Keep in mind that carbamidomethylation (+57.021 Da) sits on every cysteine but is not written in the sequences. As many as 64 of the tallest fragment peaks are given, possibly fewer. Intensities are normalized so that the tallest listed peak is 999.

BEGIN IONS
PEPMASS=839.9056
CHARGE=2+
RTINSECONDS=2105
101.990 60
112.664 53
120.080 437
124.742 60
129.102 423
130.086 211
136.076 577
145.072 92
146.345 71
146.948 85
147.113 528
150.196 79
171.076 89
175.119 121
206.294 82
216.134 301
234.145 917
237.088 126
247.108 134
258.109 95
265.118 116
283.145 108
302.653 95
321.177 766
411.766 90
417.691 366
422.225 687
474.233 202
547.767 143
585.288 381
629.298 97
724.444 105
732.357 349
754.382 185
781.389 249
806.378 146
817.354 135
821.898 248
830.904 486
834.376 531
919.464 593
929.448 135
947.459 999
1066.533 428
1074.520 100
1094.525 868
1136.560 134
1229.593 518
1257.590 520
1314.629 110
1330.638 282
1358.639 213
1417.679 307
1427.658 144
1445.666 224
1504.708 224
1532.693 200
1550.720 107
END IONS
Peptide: (+42.01)-ETNRYQIFYTSSK [about even]
Measured neutral mass: 1677.797 Da
Assignments: 947.459 = b7; 234.145 = y2; 1094.525 = b8; 321.177 = y3; 422.225 = y4; 919.464 = a7; 136.076 = immonium Y; 834.376 = b6; 147.113 = y1; 1257.590 = b9; 1229.593 = a9; 830.904 = precursor-H2O²⁺; 120.080 = immonium F; 1066.533 = a8; 129.102 = y1-H2O; 585.288 = y5; 417.691 = b6²⁺; 732.357 = y6; 1417.679 = a11; 216.134 = y2-H2O; 1330.638 = a10; 1445.666 = b11; 1504.708 = a12; 1358.639 = b10; 130.086 = y1-NH3; 474.233 = b7²⁺; 1532.693 = b12; 754.382 = y12²⁺; 806.378 = a6; 1427.658 = b11-H2O; 547.767 = b8²⁺; 817.354 = b6-NH3; 929.448 = b7-H2O; 247.108 = internal YT-H2O; 1136.560 = y9; 265.118 = internal YT; 629.298 = b9²⁺

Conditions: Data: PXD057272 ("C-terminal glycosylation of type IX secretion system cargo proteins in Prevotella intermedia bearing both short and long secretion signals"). Material from Prevotella intermedia ATCC 25611 = DSM 20706 was analysed. Conditions of this sample: strain: ATCC 25611; medium: brain-heart infusion and tryptic soy broth with hemin, vitamin K and cysteine; time: 24 h growth. Protease: trypsin. The instrument in this experiment was Orbitrap Fusion Lumos.